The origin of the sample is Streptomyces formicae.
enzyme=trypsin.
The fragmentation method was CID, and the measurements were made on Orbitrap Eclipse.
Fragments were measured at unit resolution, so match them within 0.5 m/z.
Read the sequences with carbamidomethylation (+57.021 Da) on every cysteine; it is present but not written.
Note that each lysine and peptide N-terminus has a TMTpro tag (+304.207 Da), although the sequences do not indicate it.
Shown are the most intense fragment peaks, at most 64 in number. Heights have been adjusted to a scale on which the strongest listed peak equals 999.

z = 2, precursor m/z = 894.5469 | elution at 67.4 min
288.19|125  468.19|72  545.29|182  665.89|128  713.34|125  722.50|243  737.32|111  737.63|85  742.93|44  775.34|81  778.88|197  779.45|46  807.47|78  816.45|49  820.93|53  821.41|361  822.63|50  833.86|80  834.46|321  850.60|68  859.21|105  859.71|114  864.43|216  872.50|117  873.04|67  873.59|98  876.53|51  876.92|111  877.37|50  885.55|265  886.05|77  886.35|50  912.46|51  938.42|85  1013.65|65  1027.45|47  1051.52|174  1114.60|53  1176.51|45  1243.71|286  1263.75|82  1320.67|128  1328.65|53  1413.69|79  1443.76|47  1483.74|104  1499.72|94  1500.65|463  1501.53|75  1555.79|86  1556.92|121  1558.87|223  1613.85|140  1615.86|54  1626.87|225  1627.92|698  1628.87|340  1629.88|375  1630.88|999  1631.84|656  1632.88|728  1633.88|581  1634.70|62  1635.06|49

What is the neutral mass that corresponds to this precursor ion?
1787.079 Da, which is the difference m/z − 1.00728 multiplied by 2.

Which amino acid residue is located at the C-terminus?
R = arginine.

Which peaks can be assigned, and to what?
545.29 (y5) | 665.89 (b6^2+) | 722.50 (b7^2+) | 737.63 (b1) | 775.34 (y7) | 778.88 (b8^2+) | 807.47 (b9^2+) | 850.60 (b2) | 885.55 (precursor-H2O^2+) | 938.42 (y8) | 1013.65 (b3) | 1051.52 (y9) | 1114.60 (b4) | 1243.71 (b5) | 1443.76 (b7) | 1556.92 (b8) | 1613.85 (b9)

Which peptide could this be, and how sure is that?
- KLYTESLIGR	secure

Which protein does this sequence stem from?
Multifunctional oxoglutarate decarboxylase/oxoglutarate dehydrogenase thiamine pyrophosphate-binding subunit/dihydrolipoyllysine-residue succinyltransferase subunit (J4032_06885, A0ABY3WLB5), residues 826 to 835 (not unique: other genes encoding it, 1).

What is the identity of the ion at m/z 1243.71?
The peak at m/z 1243.71 is assigned to b5, which represents the first 5 residues (KLYTE), charge 1+.

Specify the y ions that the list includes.
y5, y7, y8 and y9.